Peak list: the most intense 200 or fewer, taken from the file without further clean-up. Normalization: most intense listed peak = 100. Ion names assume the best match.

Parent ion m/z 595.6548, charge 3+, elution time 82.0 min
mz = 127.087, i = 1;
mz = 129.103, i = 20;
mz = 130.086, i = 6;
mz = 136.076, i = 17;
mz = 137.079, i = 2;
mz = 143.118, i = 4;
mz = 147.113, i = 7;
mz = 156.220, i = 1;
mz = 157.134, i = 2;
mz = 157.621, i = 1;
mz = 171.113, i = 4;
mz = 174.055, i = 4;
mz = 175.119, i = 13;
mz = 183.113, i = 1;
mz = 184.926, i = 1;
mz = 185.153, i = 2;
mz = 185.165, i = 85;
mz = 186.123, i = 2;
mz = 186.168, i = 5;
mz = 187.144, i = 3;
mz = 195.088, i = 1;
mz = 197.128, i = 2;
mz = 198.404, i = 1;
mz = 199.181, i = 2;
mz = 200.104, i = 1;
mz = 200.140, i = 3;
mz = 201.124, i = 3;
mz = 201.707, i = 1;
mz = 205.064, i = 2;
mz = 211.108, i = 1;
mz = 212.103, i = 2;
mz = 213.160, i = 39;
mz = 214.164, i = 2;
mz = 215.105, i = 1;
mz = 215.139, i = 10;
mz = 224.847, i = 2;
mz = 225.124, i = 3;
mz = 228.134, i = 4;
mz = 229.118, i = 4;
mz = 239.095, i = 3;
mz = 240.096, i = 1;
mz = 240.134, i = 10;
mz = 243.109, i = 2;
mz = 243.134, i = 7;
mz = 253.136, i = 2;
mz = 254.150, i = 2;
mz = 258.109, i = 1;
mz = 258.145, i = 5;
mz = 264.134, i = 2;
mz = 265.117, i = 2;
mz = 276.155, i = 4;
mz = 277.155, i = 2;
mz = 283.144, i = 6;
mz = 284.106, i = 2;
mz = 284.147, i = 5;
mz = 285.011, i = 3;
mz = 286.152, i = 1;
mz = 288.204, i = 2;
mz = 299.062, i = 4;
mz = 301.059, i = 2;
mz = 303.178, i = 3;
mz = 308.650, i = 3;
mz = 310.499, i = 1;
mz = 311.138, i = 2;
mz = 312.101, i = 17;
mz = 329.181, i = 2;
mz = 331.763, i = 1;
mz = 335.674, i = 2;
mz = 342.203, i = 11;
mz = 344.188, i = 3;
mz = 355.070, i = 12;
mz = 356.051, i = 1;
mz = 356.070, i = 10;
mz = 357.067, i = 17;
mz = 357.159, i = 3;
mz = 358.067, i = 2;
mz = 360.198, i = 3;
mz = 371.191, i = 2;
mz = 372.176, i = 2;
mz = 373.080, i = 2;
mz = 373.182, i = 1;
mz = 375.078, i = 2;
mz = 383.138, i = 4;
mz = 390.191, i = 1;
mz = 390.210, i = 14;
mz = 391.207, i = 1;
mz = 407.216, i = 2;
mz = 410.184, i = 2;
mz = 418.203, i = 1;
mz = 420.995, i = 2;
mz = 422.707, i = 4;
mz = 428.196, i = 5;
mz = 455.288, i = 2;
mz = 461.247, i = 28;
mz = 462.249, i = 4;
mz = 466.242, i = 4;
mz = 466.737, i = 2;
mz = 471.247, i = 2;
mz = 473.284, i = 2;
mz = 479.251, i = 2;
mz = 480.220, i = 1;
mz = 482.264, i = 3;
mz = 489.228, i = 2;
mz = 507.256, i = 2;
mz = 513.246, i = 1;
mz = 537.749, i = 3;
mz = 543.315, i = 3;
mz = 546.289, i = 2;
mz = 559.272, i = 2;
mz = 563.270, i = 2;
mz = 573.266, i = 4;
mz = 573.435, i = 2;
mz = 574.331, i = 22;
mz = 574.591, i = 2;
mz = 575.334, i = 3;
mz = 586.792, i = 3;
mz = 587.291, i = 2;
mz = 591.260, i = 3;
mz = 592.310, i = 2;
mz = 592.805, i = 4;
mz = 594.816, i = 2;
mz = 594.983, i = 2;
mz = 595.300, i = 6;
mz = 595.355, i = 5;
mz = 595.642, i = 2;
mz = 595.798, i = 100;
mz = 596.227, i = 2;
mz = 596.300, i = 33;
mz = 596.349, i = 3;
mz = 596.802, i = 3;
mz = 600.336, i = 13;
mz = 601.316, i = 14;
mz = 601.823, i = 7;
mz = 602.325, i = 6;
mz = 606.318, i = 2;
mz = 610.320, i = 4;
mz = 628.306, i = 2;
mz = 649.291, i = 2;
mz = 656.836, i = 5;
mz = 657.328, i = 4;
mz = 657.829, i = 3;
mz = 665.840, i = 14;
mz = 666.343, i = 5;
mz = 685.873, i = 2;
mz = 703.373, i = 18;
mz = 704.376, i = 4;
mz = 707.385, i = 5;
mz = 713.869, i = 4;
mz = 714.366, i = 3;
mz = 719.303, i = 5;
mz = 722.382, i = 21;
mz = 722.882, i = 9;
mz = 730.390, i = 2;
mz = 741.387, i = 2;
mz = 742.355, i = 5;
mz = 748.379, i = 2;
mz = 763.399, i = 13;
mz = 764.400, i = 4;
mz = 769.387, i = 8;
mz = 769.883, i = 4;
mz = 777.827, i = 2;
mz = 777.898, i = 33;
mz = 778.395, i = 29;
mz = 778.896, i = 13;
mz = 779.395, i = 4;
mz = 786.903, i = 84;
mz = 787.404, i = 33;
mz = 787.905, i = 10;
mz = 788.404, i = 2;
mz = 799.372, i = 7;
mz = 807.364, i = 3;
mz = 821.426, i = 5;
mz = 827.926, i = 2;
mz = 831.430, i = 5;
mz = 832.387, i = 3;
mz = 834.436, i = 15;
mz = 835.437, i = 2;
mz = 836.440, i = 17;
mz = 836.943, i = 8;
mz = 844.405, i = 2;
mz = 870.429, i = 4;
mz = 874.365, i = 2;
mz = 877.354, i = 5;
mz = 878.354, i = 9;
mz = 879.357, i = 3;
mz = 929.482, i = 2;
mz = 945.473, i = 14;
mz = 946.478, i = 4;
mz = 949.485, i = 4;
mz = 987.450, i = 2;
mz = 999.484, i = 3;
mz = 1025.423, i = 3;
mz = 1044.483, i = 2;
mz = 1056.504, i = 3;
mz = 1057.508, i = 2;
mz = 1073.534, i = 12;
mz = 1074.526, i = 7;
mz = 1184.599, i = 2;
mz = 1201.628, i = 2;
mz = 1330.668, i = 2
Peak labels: 175.119 y1, 185.165 a2, 186.168 a2 M+1, 201.124 int. VE-CO, 211.108 int. VE-H2O, 213.160 b2, 214.164 b2 M+1, 215.139 int. EL-CO, 225.124 int. EL-H2O, 229.118 int. VE, 240.096 int. QE-H2O, 240.134 int. EK-H2O, 243.109 int. QN, 243.134 int. EL, 258.109 int. QE, 258.145 int. EK, 286.152 y2-NH3, 303.178 y2, 342.203 b3, 371.191 int. QEL, 372.176 int. ELE, 390.210 y3, 407.216 y7-H2O^2+, 455.288 b4, 461.247 y4, 462.249 y4 M+1, 471.247 int. VELE, 574.331 y5, 575.334 y5 M+1, 592.310 y10-H2O^2+, 592.805 y10-NH3^2+, 601.316 y10^2+, 601.823 y10^2+ M+1, 602.325 y10^2+ M+2, 606.318 b10^2+, 656.836 y11-H2O^2+, 657.328 y11-NH3^2+, 657.829 y11-NH3^2+ M+1, 665.840 y11^2+, 666.343 y11^2+ M+1, 703.373 y6, 704.376 y6 M+1, 713.869 y12-NH3^2+, 714.366 y12-NH3^2+ M+1, 722.382 y12^2+, 722.882 y12^2+ M+1, 777.898 y13-H2O^2+, 778.395 y13-H2O^2+ M+1, 778.896 y13-H2O^2+ M+2, 779.395 y13-H2O^2+ M+3, 786.903 y13^2+, 787.404 y13^2+ M+1, 787.905 y13^2+ M+2, 788.404 y13^2+ M+3, 827.926 y14-NH3^2+, 831.430 y7, 836.440 y14^2+, 836.943 y14^2+ M+1, 945.473 y8, 946.478 y8 M+1, 1056.504 y9-NH3, 1057.508 y9-NH3 M+1, 1073.534 y9, 1184.599 y10-NH3, 1201.628 y10, 1330.668 y11
Peptide: LVELEKQNQELASQR, firm
Modified residues: none; Calculated mass: 1783.9428 Da; Explained intensity: 53%; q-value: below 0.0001; Protein match: Girdin, isoform A (Girdin, Q9VZT7); Position in protein: 684-698; Precursor neutral mass: 1783.943 Da
Probably mixed in: C(nem)KAYGPGLEK, 2+, precursor 595.80. Ions: 147.113 y1, 276.155 y2, 357.159 b2, 428.196 b3, 543.315 y5, 591.260 b4, 600.336 y6, 763.399 y7, 834.436 y8, 1044.483 b9

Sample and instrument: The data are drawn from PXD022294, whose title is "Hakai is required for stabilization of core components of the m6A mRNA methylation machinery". Sample from Drosophila melanogaster. Sample conditions: strain: S2R+; material: cells; genotype: control knockdown (lacZ dsRNA). Proteins were subjected to digestion with trypsin. Peptides were fragmented with HCD and the spectra were recorded on Q Exactive Plus.